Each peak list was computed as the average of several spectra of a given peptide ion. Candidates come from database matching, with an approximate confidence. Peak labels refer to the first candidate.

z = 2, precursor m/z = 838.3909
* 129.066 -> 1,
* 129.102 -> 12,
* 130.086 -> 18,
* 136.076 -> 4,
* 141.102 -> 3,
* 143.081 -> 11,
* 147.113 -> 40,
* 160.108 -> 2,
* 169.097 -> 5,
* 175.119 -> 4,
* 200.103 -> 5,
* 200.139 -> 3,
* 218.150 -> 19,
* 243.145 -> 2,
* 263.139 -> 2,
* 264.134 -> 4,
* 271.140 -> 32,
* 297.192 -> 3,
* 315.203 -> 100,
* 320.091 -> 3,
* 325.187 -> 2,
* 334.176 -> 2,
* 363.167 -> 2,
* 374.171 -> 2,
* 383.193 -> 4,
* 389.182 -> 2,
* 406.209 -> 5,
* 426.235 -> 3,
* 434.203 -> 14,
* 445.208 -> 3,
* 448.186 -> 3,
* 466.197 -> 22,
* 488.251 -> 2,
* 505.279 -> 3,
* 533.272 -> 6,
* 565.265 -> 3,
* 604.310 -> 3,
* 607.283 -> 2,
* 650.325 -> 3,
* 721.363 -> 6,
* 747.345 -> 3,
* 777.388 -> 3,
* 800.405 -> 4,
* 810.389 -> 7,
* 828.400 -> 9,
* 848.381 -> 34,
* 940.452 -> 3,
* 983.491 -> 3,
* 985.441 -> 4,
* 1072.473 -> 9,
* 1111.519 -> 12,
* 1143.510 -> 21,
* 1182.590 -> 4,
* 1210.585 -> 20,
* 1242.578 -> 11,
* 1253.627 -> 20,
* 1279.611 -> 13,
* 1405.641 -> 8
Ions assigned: y3 (315.203); y1 (147.113); y8 (848.381); b3 (271.140); y4 (466.197); y11 (1143.510); b12 (1210.585); y2 (218.150); y1-NH3 (130.086); b4 (434.203); y1-H2O (129.102); b11 (1111.519); y12 (1242.578); b2 (143.081); b8 (828.400); y10 (1072.473); y13 (1405.641); b8-H2O (810.389); b5 (533.272); a4 (406.209); int(PA) (169.097); int(AQ) (200.103); a8 (800.405); y9 (985.441); int(PGEV) (383.193); Y immonium (136.076); a12 (1182.590); y3-H2O (297.192); int(PA-CO) (141.102); y5 (565.265); y4-H2O (448.186); int(C(triox)PA) (320.091); y2-H2O (200.139); a5 (505.279); b6 (604.310); int(AQY) (363.167); int(YVA) (334.176); a3 (243.145); int(YV) (263.139)
Peptide matches: {"AAQYVASHPGEVC(triox)PAK": "99%"}
Modified residues: trioxidation on C13; Chemical formula: C71H110N20O25S; Theoretical neutral mass: 1674.7672 Da; Bond coverage: 12 of 15; Protein match: Alkyl hydroperoxide reductase C (ahpC, P0AE08); Position in protein: 154-169; Organism: Escherichia coli

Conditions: The sample derives from Escherichia coli. The spectra were recorded with HCD fragmentation.